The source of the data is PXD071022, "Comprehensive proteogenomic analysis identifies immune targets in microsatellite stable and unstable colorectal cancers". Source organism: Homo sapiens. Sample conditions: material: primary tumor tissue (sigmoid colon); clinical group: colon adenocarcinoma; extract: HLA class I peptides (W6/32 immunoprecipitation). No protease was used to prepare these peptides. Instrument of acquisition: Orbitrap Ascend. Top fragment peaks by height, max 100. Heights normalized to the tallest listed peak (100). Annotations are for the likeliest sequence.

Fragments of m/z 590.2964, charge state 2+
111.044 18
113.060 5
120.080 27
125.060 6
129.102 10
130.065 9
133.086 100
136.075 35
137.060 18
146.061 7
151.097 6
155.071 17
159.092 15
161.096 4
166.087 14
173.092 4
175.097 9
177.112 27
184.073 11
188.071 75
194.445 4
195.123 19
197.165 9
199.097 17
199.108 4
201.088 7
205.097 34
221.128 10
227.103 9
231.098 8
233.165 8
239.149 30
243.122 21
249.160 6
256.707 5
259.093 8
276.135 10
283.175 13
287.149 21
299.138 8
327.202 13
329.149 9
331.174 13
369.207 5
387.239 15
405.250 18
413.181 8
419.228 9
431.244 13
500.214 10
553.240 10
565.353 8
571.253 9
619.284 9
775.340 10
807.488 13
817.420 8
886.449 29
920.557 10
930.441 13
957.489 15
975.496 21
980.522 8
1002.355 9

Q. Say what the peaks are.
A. imm(Y) at 136.075 | y1 at 205.097 | b7-H2O at 886.449 | b8 at 975.496 | b3 at 405.250 | b3-H2O at 387.239 | b8-H2O at 957.489 | imm(W) at 159.092 | y6 at 775.340 | y2 at 276.135 | int. PEWS at 500.214 | int. PEWSA at 571.253 | int. PEW at 413.181 | b6 at 817.420

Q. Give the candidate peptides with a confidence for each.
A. KYLPEWSAW
Estimated probability: 99%

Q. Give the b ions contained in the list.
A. b3, b6 and b8.

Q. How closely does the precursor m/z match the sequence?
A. Compared with the calculated m/z (590.2953), the error amounts to +1.9 ppm.

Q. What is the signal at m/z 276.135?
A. The peak at m/z 276.135 is the ion y2, which here means the last 2 residues (AW), charge 1+.

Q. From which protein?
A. Presenilin-2 (PSEN2, P49810), residues 245 to 253.